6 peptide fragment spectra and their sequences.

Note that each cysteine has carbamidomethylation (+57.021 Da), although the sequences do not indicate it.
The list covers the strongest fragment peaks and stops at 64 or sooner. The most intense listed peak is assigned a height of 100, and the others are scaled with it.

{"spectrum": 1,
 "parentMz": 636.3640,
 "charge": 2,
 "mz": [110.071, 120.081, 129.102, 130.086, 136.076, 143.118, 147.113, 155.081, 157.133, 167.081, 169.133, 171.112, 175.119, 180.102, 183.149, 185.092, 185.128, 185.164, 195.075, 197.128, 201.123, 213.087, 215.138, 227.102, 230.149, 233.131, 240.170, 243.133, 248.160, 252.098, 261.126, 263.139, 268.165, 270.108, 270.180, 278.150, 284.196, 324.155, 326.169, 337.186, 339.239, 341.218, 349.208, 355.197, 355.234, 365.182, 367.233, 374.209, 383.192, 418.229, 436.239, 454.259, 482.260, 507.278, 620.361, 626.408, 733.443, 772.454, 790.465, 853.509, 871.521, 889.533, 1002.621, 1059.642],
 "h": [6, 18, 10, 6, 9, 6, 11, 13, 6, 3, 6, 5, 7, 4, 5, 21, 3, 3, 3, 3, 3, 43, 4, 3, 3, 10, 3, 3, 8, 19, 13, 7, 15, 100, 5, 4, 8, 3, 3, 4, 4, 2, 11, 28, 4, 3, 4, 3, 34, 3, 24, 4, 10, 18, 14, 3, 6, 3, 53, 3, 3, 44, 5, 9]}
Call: DPGLVGLLASTTK (very high)
Backbone bonds with an ion: 11 of 12
Neutral mass: 1270.713 Da
Residues whose order the peaks leave open: D1-P2
Fragment ions: 129.10 [y1-H2O] | 130.09 [y1-NH3] | 143.12 [internal GL-CO] | 147.11 [y1] | 155.08 [internal PG] | 157.13 [internal LA-CO] | 171.11 [internal GL] | 185.09 [a2] | 185.13 [internal LA] | 195.08 [b2-H2O] | 213.09 [b2] | 230.15 [y2-H2O] | 248.16 [y2] | 252.10 [b3-H2O] | 268.17 [internal PGL] | 270.11 [b3] | 270.18 [internal GLV] | 284.20 [internal GLL] | 349.21 [y3] | 355.20 [a4] | 355.23 [internal GLLA] | 365.18 [b4-H2O] | 367.23 [internal PGLV] | 383.19 [b4] | 418.23 [y4-H2O] | 436.24 [y4] | 482.26 [b5] | 507.28 [y5] | 620.36 [y6] | 733.44 [y7] | 772.45 [y8-H2O] | 790.47 [y8] | 871.52 [y9-H2O] | 889.53 [y9] | 1002.62 [y10] | 1059.64 [y11]

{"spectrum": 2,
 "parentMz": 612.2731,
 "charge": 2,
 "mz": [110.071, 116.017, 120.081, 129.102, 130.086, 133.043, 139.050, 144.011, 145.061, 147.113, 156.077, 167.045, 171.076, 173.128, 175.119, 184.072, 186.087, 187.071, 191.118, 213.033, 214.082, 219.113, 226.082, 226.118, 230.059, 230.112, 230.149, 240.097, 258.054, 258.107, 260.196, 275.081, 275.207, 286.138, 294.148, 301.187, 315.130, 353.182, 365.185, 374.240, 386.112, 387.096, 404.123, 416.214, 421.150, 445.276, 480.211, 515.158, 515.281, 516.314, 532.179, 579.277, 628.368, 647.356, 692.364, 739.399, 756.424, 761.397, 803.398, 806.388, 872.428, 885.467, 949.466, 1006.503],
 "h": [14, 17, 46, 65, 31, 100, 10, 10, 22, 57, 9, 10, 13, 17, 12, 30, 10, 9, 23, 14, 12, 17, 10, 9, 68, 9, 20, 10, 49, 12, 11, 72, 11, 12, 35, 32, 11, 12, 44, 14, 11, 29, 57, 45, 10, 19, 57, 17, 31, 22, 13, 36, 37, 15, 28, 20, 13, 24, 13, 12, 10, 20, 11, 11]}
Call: CNEQLVDAM[+15.9949]K (very high)
Backbone bonds with an ion: 8 of 9
Organism: Spodoptera frugiperda
Neutral mass: 1222.532 Da
Residues whose order the peaks leave open: C1-N2
Fragment ions: 129.10 [y1-H2O] | 130.09 [y1-NH3] | 133.04 [a1] | 147.11 [y1] | 187.07 [internal DA] | 230.11 [internal EQ-CO] | 230.15 [y2-CH4SO] | 240.10 [internal EQ-H2O] | 258.05 [b2-NH3] | 258.11 [internal EQ] | 275.08 [b2] | 286.14 [internal VDA] | 294.15 [y2] | 301.19 [y3-CH4SO] | 365.19 [y3] | 386.11 [b3-H2O] | 387.10 [b3-NH3] | 404.12 [b3] | 416.21 [y4-CH4SO] | 480.21 [y4] | 515.16 [b4-NH3] | 515.28 [y5-CH4SO] | 532.18 [b4] | 579.28 [y5] | 628.37 [y6-CH4SO] | 692.36 [y6] | 756.42 [y7-CH4SO] | 803.40 [y7-NH3] | 885.47 [y8-CH4SO] | 949.47 [y8]

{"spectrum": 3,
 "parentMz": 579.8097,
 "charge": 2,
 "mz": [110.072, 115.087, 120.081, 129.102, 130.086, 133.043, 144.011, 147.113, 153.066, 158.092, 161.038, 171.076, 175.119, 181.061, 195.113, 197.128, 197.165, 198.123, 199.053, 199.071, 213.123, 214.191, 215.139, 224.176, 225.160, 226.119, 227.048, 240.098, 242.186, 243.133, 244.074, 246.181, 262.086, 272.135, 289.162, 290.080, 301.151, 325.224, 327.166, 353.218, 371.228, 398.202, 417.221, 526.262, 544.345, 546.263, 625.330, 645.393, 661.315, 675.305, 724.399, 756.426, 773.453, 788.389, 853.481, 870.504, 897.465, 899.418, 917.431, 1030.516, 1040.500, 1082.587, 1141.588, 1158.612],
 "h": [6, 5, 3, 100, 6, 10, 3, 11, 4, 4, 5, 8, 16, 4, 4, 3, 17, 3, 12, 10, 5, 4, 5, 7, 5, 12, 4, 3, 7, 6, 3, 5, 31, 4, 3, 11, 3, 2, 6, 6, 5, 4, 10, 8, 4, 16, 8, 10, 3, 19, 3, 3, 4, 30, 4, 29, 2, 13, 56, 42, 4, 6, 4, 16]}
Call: KLELEEQNR (very high)
Backbone bonds with an ion: 8 of 8
Neutral mass: 1157.605 Da
Residues whose order the peaks leave open: none
Fragment ions: 158.09 [y1-NH3] | 175.12 [y1] | 214.19 [a2] | 224.18 [b2-H2O] | 225.16 [b2-NH3] | 242.19 [b2] | 272.14 [y2-NH3] | 289.16 [y2] | 353.22 [b3-H2O] | 371.23 [b3] | 417.22 [y3] | 546.26 [y4] | 675.31 [y5] | 788.39 [y6] | 899.42 [y7-H2O] | 917.43 [y7] | 1030.52 [y8] | 1158.61 [precursor]

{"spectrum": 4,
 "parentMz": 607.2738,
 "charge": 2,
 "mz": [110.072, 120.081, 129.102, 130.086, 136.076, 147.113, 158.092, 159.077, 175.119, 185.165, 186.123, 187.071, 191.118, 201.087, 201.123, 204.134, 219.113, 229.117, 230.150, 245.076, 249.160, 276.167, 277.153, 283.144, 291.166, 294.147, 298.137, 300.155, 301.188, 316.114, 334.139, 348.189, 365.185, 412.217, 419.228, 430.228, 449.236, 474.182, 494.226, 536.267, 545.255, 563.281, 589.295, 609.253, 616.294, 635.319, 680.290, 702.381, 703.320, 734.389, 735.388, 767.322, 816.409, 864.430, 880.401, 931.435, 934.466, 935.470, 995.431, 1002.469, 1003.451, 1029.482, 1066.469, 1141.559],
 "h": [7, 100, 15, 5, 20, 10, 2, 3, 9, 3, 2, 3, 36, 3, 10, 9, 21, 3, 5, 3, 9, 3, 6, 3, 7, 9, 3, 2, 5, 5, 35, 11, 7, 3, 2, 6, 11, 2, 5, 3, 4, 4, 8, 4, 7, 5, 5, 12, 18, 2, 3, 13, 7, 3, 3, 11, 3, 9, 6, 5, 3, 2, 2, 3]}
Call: FADLSADEAM[+15.9949]K (very high)
Backbone bonds with an ion: 10 of 10
Organism: Spodoptera frugiperda
Neutral mass: 1212.533 Da
Residues whose order the peaks leave open: none
Fragment ions: 120.08 [imm(F)] | 129.10 [y1-H2O] | 130.09 [y1-NH3] | 147.11 [y1] | 159.08 [internal SA] | 187.07 [internal AD] | 191.12 [a2] | 201.09 [internal EA] | 201.12 [internal LS] | 219.11 [b2] | 229.12 [internal DL] | 230.15 [y2-CH4SO] | 245.08 [internal DE] | 294.15 [y2] | 300.16 [internal ADL] | 301.19 [y3-CH4SO] | 316.11 [internal ADE] | 334.14 [b3] | 365.19 [y3] | 430.23 [y4-CH4SO] | 494.23 [y4] | 545.26 [y5-CH4SO] | 609.25 [y5] | 616.29 [y6-CH4SO] | 680.29 [y6] | 703.32 [y7-CH4SO] | 767.32 [y7] | 816.41 [y8-CH4SO] | 880.40 [y8] | 931.44 [y9-CH4SO] | 995.43 [y9] | 1002.47 [y10-CH4SO] | 1066.47 [y10]

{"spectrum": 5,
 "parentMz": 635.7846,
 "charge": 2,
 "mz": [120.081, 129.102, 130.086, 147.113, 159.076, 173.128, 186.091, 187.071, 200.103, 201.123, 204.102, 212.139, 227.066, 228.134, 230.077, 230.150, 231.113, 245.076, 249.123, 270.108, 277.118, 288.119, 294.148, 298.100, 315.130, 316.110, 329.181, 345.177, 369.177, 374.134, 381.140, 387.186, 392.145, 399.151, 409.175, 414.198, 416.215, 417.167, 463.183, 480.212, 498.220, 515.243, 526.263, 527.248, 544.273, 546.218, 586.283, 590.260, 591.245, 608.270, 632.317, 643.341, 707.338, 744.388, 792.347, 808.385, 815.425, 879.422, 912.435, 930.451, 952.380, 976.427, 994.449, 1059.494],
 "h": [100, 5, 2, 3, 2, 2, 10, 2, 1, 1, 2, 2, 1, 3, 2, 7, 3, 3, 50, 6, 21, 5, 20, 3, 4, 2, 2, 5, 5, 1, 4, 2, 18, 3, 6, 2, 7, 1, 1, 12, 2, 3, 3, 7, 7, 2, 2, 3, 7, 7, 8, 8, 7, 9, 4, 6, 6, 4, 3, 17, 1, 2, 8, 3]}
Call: FEDATVQADM[+15.9949]K (very high)
Backbone bonds with an ion: 9 of 10
Neutral mass: 1269.555 Da
Residues whose order the peaks leave open: F1-E2
Fragment ions: 120.08 [imm(F)] | 129.10 [y1-H2O] | 130.09 [y1-NH3] | 147.11 [y1] | 159.08 [internal DA-CO] | 173.13 [internal TV-CO] | 187.07 [internal DA] | 200.10 [internal QA] | 201.12 [internal TV] | 227.07 [internal ED-H2O] | 228.13 [internal VQ] | 230.15 [y2-CH4SO] | 245.08 [internal ED] | 249.12 [a2] | 270.11 [internal DAT-H2O] | 277.12 [b2] | 288.12 [internal DAT] | 294.15 [y2] | 315.13 [internal QAD] | 329.18 [internal TVQ] | 345.18 [y3-CH4SO] | 374.13 [b3-H2O] | 387.19 [internal DATV] | 392.15 [b3] | 409.18 [y3] | 414.20 [internal VQAD] | 416.22 [y4-CH4SO] | 463.18 [b4] | 480.21 [y4] | 544.27 [y5-CH4SO] | 546.22 [b5-H2O] | 590.26 [y5-H2O] | 591.25 [y5-NH3] | 608.27 [y5] | 643.34 [y6-CH4SO] | 707.34 [y6] | 744.39 [y7-CH4SO] | 808.39 [y7] | 815.43 [y8-CH4SO] | 879.42 [y8] | 930.45 [y9-CH4SO] | 994.45 [y9] | 1059.49 [y10-CH4SO]

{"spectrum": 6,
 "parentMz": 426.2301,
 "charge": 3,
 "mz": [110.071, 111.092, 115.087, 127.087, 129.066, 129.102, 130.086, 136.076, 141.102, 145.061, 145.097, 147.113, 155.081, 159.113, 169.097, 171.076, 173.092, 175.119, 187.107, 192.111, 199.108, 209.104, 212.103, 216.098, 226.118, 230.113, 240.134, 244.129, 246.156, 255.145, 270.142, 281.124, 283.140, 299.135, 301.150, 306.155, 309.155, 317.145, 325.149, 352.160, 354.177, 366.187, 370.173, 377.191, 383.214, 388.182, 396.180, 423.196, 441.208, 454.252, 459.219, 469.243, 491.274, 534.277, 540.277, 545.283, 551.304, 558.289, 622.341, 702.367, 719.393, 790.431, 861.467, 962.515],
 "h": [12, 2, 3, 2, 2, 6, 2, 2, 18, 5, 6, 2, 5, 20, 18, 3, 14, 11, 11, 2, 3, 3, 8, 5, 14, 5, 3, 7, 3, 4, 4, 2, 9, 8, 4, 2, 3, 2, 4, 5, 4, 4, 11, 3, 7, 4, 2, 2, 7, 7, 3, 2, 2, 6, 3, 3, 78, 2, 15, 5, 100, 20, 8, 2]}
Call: VSGATAAPAPAHAR (very high)
Backbone bonds with an ion: 12 of 13
Neutral mass: 1275.668 Da
Residues whose order the peaks leave open: V1-S2
Fragment ions: 110.07 [imm(H)] | 129.07 [internal GA] | 145.06 [internal SG] | 145.10 [internal AT-CO] | 155.08 [internal AT-H2O] | 159.11 [a2] | 169.10 [b2-H2O] | 173.09 [internal AT] | 175.12 [y1] | 187.11 [b2] | 192.11 [y3++] | 209.10 [internal AH] | 212.10 [internal GAT-H2O] | 216.10 [internal SGA] | 226.12 [b3-H2O] | 230.11 [internal GAT] | 240.13 [internal AAP] | 244.13 [b3] | 246.16 [y2] | 301.15 [internal GATA] | 306.16 [internal PAH] | 317.15 [internal SGAT] | 366.19 [y3-NH3] | 377.19 [internal APAH] | 383.21 [y3] | 454.25 [y4] | 469.24 [b6-H2O] | 534.28 [y5-NH3] | 540.28 [b7-H2O] | 545.28 [internal PAPAHA] | 551.30 [y5] | 558.29 [b7] | 622.34 [y6] | 702.37 [y7-NH3] | 719.39 [y7] | 790.43 [y8] | 861.47 [y9] | 962.52 [y10]

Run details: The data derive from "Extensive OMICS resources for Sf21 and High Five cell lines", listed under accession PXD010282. Organisms in this study: Spodoptera frugiperda and Trichoplusia ni. Digestion of the proteins employed trypsin. These are deconvoluted peaks, so an ion of higher charge, the precursor included, can appear at its 1+ m/z.